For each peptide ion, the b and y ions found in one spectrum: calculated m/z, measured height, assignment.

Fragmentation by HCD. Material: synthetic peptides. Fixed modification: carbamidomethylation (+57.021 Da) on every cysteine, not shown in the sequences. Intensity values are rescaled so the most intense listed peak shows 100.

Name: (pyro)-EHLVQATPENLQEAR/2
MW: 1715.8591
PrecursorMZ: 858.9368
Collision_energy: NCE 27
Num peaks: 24
175.119 4 y(1)
246.156 8 y(2)
249.098 49 b(2)
362.182 85 b(3)
375.199 4 y(3)
461.251 57 b(4)
503.257 6 y(4)
589.309 46 b(5)
616.341 3 y(5)
660.346 32 b(6)
730.384 6 y(6)
761.394 13 b(7)
859.427 97 y(7)
956.480 100 y(8)
987.489 1 b(9)
1057.527 50 y(9)
1101.532 2 b(10)
1128.564 61 y(10)
1214.616 2 b(11)
1256.623 59 y(11)
1342.675 1 b(12)
1355.691 20 y(12)
1468.775 5 y(13)
1542.755 1 b(14)

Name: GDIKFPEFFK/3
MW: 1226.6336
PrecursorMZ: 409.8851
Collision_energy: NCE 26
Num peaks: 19
147.113 29 y(1)
173.056 35 b(2)
221.128 6 y(3)++
286.140 3 b(3)
294.181 36 y(2)
334.176 32 y(5)++
407.710 6 y(6)++
414.235 13 b(4)
441.250 70 y(3)
471.758 62 y(7)++
528.300 23 y(8)++
561.303 51 b(5)
570.292 28 y(4)
585.813 5 y(9)++
658.356 3 b(6)
667.345 100 y(5)
787.398 7 b(7)
814.413 96 y(6)
942.508 10 y(7)

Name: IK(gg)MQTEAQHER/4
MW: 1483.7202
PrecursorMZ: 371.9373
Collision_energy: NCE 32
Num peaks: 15
175.119 47 y(1)
221.114 30 y(3)++
304.162 52 y(2)
320.662 26 y(5)++
356.229 14 b(2)
385.183 13 y(6)++
435.707 14 y(7)++
441.220 100 y(3)
565.256 8 y(9)++
569.279 55 y(4)
640.316 94 y(5)
769.359 36 y(6)
870.406 51 y(7)
998.465 15 y(8)
1129.505 8 y(9)

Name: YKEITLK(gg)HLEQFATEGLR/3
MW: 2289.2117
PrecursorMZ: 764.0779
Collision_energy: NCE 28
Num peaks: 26
175.119 11 y(1)
292.166 29 b(2)
345.224 6 y(3)
421.208 21 b(3)
534.292 6 b(4)
564.314 8 b(8)++
575.315 6 y(5)
620.856 8 b(9)++
635.340 6 b(5)
646.352 22 y(6)
650.836 14 y(11)++
685.377 12 b(10)++
749.407 13 b(11)++
771.905 11 y(12)++
793.420 21 y(7)
822.941 7 b(12)++
828.447 17 y(13)++
878.971 44 y(14)++
921.479 19 y(8)
935.513 34 y(15)++
973.505 6 b(15)++
1000.034 100 y(16)++
1050.521 25 y(9)
1058.557 8 b(17)++
1163.605 15 y(10)
1300.664 13 y(11)

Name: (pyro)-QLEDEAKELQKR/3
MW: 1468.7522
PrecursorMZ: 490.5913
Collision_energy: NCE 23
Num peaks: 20
175.119 4 y(1)
216.140 2 y(3)++
225.123 24 b(2)
272.682 14 y(4)++
303.214 5 y(2)
337.203 5 y(5)++
354.166 10 b(3)
401.251 10 y(6)++
431.272 15 y(3)
436.769 39 y(7)++
469.193 10 b(4)
501.291 42 y(8)++
544.357 5 y(4)
558.804 100 y(9)++
598.235 4 b(5)
623.325 62 y(10)++
669.273 2 b(6)
673.399 5 y(5)
797.368 1 b(7)
926.410 11 b(8)